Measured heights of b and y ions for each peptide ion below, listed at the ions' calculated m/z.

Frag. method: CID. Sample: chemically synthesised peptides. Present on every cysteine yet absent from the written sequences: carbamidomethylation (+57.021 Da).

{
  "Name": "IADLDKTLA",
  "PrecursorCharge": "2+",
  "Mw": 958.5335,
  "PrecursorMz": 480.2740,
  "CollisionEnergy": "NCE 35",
  "ms2": [[185.128,330,"b2"],[203.139,70,"y2"],[300.155,200,"b3"],[304.187,20,"y3"],[379.208,40,"b7(2+)"],[388.213,20,"y7(2+)"],[413.239,200,"b4"],[423.732,40,"y8(2+)"],[432.282,70,"y4"],[435.750,569,"b8(2+)"],[528.266,130,"b5"],[547.309,340,"y5"],[656.361,50,"b6"],[660.393,170,"y6"],[757.409,360,"b7"],[775.420,999,"y7"],[846.457,190,"y8"],[870.493,290,"b8"]]
}

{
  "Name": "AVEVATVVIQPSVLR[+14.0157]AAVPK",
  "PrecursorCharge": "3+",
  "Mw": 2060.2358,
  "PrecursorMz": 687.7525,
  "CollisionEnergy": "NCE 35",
  "ms2": [[244.166,60,"y2"],[300.155,150,"b3"],[328.216,20,"y6(2+)"],[343.234,10,"y3"],[399.224,140,"b4"],[470.261,180,"b5"],[477.808,20,"y9(2+)"],[526.335,220,"y10(2+)"],[571.309,150,"b6"],[590.364,669,"y11(2+)"],[646.906,769,"y12(2+)"],[655.425,30,"y6"],[670.377,290,"b7"],[696.440,999,"y13(2+)"],[745.974,500,"y14(2+)"],[768.509,10,"y7"],[769.445,180,"b8"],[788.975,40,"b15(2+)"],[796.498,959,"y15(2+)"],[824.493,40,"b16(2+)"],[832.017,789,"y16(2+)"],[860.012,20,"b17(2+)"],[867.577,20,"y8"],[881.551,500,"y17(2+)"],[882.529,180,"b9"],[909.546,40,"b18(2+)"],[946.072,739,"y18(2+)"],[958.072,10,"b19(2+)"],[995.607,10,"y19(2+)"],[1010.588,30,"b10"],[1051.662,70,"y10"]]
}

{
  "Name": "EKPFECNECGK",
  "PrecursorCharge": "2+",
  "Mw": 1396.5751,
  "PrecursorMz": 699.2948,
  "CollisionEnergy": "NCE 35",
  "ms2": [[364.165,48,"y3"],[570.726,809,"y9(2+)"],[607.250,24,"y5"],[631.309,48,"b5"],[634.774,143,"y10(2+)"],[767.281,143,"y6"],[896.324,119,"y7"],[1034.425,24,"b8"],[1043.392,48,"y8"],[1140.445,999,"y9"]]
}

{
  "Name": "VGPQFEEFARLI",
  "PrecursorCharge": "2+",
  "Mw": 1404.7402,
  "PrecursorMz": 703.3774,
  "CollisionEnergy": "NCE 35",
  "ms2": [[245.186,20,"y2"],[382.208,20,"b4"],[401.287,110,"y3"],[472.324,80,"y4"],[529.277,50,"b5"],[581.288,300,"b10(2+)"],[619.393,120,"y5"],[625.332,999,"y10(2+)"],[637.830,360,"b11(2+)"],[653.843,130,"y11(2+)"],[658.320,80,"b6"],[748.435,130,"y6"],[787.362,40,"b7"],[877.478,180,"y7"],[934.430,40,"b8"],[1005.468,70,"b9"],[1024.546,170,"y8"],[1152.605,20,"y9"],[1161.569,70,"b10"]]
}

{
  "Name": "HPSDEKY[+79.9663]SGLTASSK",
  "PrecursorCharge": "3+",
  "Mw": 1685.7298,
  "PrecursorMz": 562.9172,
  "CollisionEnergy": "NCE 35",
  "ms2": [[234.145,30,"y2"],[235.119,300,"b2"],[283.614,30,"b5(2+)"],[303.676,30,"y6(2+)"],[321.177,40,"y3"],[392.214,50,"y4"],[437.178,180,"b4"],[469.176,60,"b7(2+)"],[493.262,100,"y5"],[512.692,50,"b8(2+)"],[541.203,110,"b9(2+)"],[597.745,30,"b10(2+)"],[606.346,40,"y6"],[625.787,380,"y11(2+)"],[648.269,20,"b11(2+)"],[663.367,80,"y7"],[683.787,100,"b12(2+)"],[694.315,30,"b6"],[726.816,440,"y13(2+)"],[727.303,330,"b13(2+)"],[750.399,130,"y8"],[770.819,30,"b14(2+)"],[775.343,999,"y14(2+)"],[993.429,80,"y9"]]
}

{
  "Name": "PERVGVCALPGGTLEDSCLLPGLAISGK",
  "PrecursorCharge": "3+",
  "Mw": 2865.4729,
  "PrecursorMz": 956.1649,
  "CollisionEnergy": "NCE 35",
  "ms2": [[291.166,20,"y3"],[383.204,20,"b3"],[404.250,30,"y4"],[475.287,50,"y5"],[482.272,10,"b4"],[491.761,20,"b9(2+)"],[539.294,30,"b5"],[638.362,50,"b6"],[645.393,20,"y7"],[647.832,20,"b13(2+)"],[704.374,40,"b14(2+)"],[742.446,999,"y8"],[768.896,40,"b15(2+)"],[786.919,10,"y15(2+)"],[798.393,30,"b7"],[826.409,190,"b16(2+)"],[837.443,20,"y16(2+)"],[855.530,290,"y9"],[865.953,30,"y17(2+)"],[869.430,110,"b8"],[869.925,90,"b17(2+)"],[894.464,20,"y18(2+)"],[942.990,410,"y19(2+)"],[968.614,70,"y10"],[982.514,430,"b9"],[999.532,60,"y20(2+)"],[1006.482,220,"b19(2+)"],[1063.024,619,"b20(2+)"],[1111.551,10,"b21(2+)"],[1128.645,60,"y11"],[1136.588,20,"b11"],[1164.601,20,"y23(2+)"],[1193.609,30,"b12"],[1196.604,90,"b23(2+)"],[1215.677,90,"y12"],[1232.122,100,"b24(2+)"],[1242.646,10,"y25(2+)"],[1288.664,130,"b25(2+)"],[1294.657,20,"b13"],[1320.696,40,"y26(2+)"],[1330.703,80,"y13"],[1332.180,50,"b26(2+)"],[1407.741,20,"b14"],[1459.746,70,"y14"],[1572.830,10,"y15"],[1651.811,20,"b16"],[1884.974,20,"y19"]]
}

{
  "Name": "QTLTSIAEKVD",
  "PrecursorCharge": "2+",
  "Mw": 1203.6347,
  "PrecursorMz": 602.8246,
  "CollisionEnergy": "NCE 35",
  "ms2": [[230.114,38,"b2"],[233.113,57,"y2"],[343.198,38,"b3"],[361.208,170,"y3"],[444.245,38,"b4"],[486.772,132,"b9(2+)"],[488.271,57,"y9(2+)"],[490.251,132,"y4"],[536.306,999,"b10(2+)"],[561.288,452,"y5"],[644.361,38,"b6"],[674.372,132,"y6"],[715.398,19,"b7"],[761.404,189,"y7"],[844.441,75,"b8"],[862.452,339,"y8"],[972.536,132,"b9"],[975.536,132,"y9"],[1071.604,19,"b10"]]
}

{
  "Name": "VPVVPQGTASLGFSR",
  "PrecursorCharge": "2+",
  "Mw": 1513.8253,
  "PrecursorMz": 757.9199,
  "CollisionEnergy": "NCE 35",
  "ms2": [[296.197,130,"b3"],[395.265,140,"b4"],[466.241,20,"y4"],[560.791,230,"y11(2+)"],[610.325,80,"y12(2+)"],[620.377,10,"b6"],[666.357,20,"y6"],[708.386,110,"y14(2+)"],[737.394,20,"y7"],[838.442,20,"y8"],[895.463,50,"y9"],[1023.522,20,"y10"],[1120.575,999,"y11"],[1219.643,60,"y12"],[1318.711,30,"y13"]]
}

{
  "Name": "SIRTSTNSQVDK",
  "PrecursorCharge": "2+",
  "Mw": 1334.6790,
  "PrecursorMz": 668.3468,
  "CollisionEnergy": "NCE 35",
  "ms2": [[262.140,330,"y2"],[357.224,130,"b3"],[361.208,210,"y3"],[380.701,10,"b7(2+)"],[424.217,110,"b8(2+)"],[458.272,60,"b4"],[488.246,50,"b9(2+)"],[489.267,60,"y4"],[537.781,40,"b10(2+)"],[545.304,80,"b5"],[568.289,80,"y10(2+)"],[576.299,120,"y5"],[595.294,30,"b11(2+)"],[624.831,30,"y11(2+)"],[646.352,270,"b6"],[690.342,60,"y6"],[760.395,330,"b7"],[791.389,60,"y7"],[847.427,200,"b8"],[878.421,80,"y8"],[975.485,679,"b9"],[979.469,240,"y9"],[1074.554,999,"b10"],[1135.570,20,"y10"],[1189.581,929,"b11"]]
}

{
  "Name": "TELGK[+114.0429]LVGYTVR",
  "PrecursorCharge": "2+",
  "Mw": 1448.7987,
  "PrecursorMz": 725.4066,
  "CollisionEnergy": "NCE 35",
  "ms2": [[231.098,50,"b2"],[274.187,30,"y2"],[344.182,30,"b3"],[375.235,180,"y3"],[401.203,10,"b4"],[525.309,50,"y8(2+)"],[538.298,170,"y4"],[553.819,130,"y9(2+)"],[595.320,999,"y5"],[610.362,609,"y10(2+)"],[643.341,190,"b5"],[674.883,30,"y11(2+)"],[694.388,480,"y6"],[756.425,160,"b6"],[807.472,529,"y7"],[855.493,440,"b7"],[912.515,90,"b8"],[1049.610,70,"y8"],[1075.578,130,"b9"],[1106.632,220,"y9"],[1176.626,40,"b10"],[1219.716,50,"y10"],[1275.694,50,"b11"]]
}